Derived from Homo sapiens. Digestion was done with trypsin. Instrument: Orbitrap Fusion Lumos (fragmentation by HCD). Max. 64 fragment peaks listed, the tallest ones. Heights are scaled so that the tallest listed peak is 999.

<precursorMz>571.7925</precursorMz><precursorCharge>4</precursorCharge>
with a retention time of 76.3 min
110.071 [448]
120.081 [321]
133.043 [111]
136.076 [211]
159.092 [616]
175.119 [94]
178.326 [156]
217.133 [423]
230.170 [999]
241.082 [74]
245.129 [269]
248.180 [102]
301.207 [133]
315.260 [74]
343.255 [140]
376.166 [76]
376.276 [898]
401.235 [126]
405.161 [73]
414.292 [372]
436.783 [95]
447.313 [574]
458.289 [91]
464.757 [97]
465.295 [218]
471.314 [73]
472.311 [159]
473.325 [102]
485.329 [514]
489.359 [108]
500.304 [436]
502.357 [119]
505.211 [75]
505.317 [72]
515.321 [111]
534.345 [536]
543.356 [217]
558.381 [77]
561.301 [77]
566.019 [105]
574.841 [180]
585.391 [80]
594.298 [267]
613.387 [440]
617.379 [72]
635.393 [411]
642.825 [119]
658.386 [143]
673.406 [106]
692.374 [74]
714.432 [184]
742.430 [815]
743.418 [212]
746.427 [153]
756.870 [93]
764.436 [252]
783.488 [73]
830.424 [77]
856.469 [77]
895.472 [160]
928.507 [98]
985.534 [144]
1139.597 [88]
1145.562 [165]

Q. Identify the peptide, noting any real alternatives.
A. [+229.1629]-ALAQEWGC[+57.0215]PFMETSAK[+229.1629], probability 99%

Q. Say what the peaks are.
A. 376.276 y1; 447.313 y2; 534.345 y3; 635.393 y4; 764.436 y5; 895.472 y6; 1139.597 y8; 301.207 b1; 414.292 b2; 485.329 b3; 613.387 b4; 742.430 b5; 928.507 b6; 985.534 b7; 1145.562 b8; 617.379 y4-18; 746.427 y5-18; 561.301 y8-18^2; 585.391 a4; 714.432 a5; 217.133 int. PF-28; 245.129 int. PF; 376.166 int. PFM; 405.161 int. C[+57.0215]PF; 505.211 int. PFME; 120.081 imm F; 133.043 imm C(cam); 159.092 imm W; 230.170 whole tag

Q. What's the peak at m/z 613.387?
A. The peak at m/z 613.387 is the ion b4, which here means the first 4 residues (ALAQ), charge 1+.

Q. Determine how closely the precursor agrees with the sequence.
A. The expected m/z is 571.7931, making the error -1.1 ppm.